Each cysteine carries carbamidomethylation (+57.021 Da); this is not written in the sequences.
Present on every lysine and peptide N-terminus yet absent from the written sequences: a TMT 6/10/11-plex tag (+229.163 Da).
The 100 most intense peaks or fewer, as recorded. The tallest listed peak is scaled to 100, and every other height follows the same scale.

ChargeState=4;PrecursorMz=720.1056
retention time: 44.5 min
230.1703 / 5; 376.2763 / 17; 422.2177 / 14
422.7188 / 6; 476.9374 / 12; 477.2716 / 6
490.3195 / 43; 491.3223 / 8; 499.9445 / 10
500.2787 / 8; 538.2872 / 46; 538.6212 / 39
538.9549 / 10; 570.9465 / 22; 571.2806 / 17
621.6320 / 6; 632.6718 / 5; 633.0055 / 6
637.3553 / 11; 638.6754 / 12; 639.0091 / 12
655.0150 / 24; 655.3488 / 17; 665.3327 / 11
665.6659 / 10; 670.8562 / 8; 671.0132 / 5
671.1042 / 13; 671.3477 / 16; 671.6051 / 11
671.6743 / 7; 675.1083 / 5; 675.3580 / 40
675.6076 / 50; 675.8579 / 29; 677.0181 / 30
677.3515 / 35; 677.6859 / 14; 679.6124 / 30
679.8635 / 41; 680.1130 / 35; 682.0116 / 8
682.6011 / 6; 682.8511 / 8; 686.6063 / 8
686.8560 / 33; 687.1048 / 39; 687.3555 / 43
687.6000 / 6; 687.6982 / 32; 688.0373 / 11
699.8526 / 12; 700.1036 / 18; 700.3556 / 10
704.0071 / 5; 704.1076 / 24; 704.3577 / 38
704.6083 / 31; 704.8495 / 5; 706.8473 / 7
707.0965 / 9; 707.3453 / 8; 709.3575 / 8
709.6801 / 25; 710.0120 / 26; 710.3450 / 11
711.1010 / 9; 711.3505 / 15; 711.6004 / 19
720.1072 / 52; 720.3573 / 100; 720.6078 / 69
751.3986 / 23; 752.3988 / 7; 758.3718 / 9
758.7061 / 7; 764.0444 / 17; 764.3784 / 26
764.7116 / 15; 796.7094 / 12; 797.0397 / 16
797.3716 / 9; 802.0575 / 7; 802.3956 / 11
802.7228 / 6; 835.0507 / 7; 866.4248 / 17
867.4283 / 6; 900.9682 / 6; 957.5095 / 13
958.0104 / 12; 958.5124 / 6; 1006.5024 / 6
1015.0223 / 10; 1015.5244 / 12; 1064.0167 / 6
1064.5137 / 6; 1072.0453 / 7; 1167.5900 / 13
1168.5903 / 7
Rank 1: NNRNDKVES[Phospho]DSTIDNM[Oxidation]NK
ID confidence: fairly confident
Could also be: none close
Molecular formula: C105[13C]12H197N31[15N]3O45PS; Matched intensity: 42%; Bond coverage: 8 of 17; Neutral mass: 2876.393 Da
Peak identities:
  376.28 y(1)
  490.32 y(2)
  637.36 y(3)
  751.40 y(4)
  866.42 y(5)
  1167.59 y(8)
  422.22 b(5)++
  476.94 b(8)+++
  570.95 b(10)+++
  1006.50 b(13)++
  1064.02 b(14)++
  709.68 b(14)+++
  796.71 b(16)+++
  900.97 b(12)-H3PO4++
  957.51 b(13)-H3PO4++
  1015.02 b(14)-H3PO4++
  1072.05 b(15)-H3PO4++
  704.11 prec-CH4SO++++
  720.11 prec++++
  230.17 intact tag
  422.72 b(5)++ iso1
  477.27 b(8)+++ iso1
  491.32 y(2) iso1
  571.28 b(10)+++ iso1
  704.36 prec-CH4SO++++ iso1
  704.61 prec-CH4SO++++ iso2
  710.01 b(14)+++ iso1
  710.35 b(14)+++ iso2
  720.36 prec++++ iso1
  720.61 prec++++ iso2
  752.40 y(4) iso1
  797.04 b(16)+++ iso1
  797.37 b(16)+++ iso2
  867.43 y(5) iso1
  958.01 b(13)-H3PO4++ iso1
  958.51 b(13)-H3PO4++ iso2
  1015.52 b(14)-H3PO4++ iso1
  1064.51 b(14)++ iso1
  1168.59 y(8) iso1

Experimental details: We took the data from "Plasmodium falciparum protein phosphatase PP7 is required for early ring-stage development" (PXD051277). The sample is from Plasmodium falciparum 3D7. Conditions of this sample: strain: 3D7 DiCre PP7-HA:loxP; material: schizonts (saponin-lysed parasite pellet); medium: RPMI 1640 with Albumax II in human erythrocytes; extract: SMOAC phosphopeptide enrichment, basic reversed-phase fractionation; tmt channels: vehicle (DMSO) vs rapamycin-induced PP7 disruption, 5 each; fraction: fraction 4. Peptides were produced with trypsin as the protease. Instrument: Orbitrap Eclipse; fragmentation: CID.